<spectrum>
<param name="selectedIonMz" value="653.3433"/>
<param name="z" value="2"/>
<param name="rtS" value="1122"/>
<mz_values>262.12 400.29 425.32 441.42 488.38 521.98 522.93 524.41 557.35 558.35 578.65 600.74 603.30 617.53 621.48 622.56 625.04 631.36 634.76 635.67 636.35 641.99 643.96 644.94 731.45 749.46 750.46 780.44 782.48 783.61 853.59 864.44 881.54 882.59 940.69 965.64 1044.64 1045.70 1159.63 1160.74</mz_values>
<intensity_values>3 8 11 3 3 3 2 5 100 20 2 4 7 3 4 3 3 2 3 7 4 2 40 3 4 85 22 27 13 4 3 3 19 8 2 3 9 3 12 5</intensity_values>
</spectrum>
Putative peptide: ALRTDPGAVYDK
Reliability: 99%
Lower-ranked matches: none close
Error: -0.3 ppm; Matched intensity: 80%; Bond coverage: 6 of 11; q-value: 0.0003
Peak assignments: 262.12 = y2 | 425.32 = b4-17 or y3 | 524.41 = y4 | 557.35 = b5 | 558.35 = b5 13C | 636.35 = b6-18 | 643.96 = p-18^2+ | 731.45 = y7-18 | 749.46 = y7 | 750.46 = y7 13C | 782.48 = b8 | 783.61 = b8 13C | 853.59 = a9 | 881.54 = b9 | 882.59 = b9 13C | 965.64 = y9 | 1044.64 = b10 | 1045.70 = b10 13C | 1159.63 = b11 | 1160.74 = b11 13C

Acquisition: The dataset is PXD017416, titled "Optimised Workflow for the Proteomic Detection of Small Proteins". The sample was obtained from Bacillus subtilis subsp. subtilis str. 168. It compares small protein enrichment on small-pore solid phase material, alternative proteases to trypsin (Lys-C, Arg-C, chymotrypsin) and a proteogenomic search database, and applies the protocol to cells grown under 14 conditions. Proteins were subjected to digestion with trypsin. Spectra were acquired by CID fragmentation. Fragment masses are of low resolution, good to about 0.5 m/z.